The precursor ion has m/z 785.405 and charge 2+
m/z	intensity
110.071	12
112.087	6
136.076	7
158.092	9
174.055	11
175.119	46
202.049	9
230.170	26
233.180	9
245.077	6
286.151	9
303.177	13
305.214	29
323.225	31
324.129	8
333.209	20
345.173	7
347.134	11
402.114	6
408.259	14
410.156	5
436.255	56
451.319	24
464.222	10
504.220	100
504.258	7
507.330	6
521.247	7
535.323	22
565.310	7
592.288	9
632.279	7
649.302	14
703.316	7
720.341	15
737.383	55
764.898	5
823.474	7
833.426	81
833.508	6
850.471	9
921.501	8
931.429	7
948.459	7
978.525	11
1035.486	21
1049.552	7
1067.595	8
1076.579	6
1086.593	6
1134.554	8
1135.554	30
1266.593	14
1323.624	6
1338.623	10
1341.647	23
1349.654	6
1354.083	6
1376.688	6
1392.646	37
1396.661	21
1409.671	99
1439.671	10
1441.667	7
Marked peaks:
y1 +R	175.12
y2 +Q	303.18
y3 +W[Dioxidation]	521.25
y4 +A	592.29
y5 +G	649.30
y6 +A	720.34
y7 +I	833.43
y8 +D	948.46
y9 +S	1035.49
y10 +V	1134.55
b1 +[TMTpro]-M	436.26
b2 +V	535.32
b4 +SD	737.38
b5 +I	850.47
b6 +A	921.50
b7 +G	978.53
y1-NH3	158.09
y2-NH3	286.15
y3-NH3	504.22
y5-NH3	632.28
y6-NH3	703.32
y8-NH3	931.43
a1	408.26
a2	507.33
int(W[Dioxidation]Q)	347.13
imm R-NH3	112.09
cleaved tag	305.21
Best match: [TMTpro]-MVSDIAGAW[Dioxidation]QR
P(correct): 0.90
Lower-ranked matches: none found
Mods: a TMTpro tag on the N-terminus and dioxidation on W9; Calculated mass: 1568.7942 Da; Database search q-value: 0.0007; Protein: Alpha-actinin-2 (Actn2, Q9JI91); Location: 367-377; Species: Mus musculus; Neutral mass: 1568.795 Da; Stretches of unproven order: none

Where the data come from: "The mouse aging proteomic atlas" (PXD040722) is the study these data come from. The sample under study is from Mus musculus. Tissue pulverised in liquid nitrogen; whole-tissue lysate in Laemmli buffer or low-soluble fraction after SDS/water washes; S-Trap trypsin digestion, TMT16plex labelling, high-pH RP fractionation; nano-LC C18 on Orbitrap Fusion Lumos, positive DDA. Proteins were proteolysed with trypsin. Instrument: Orbitrap Fusion Lumos.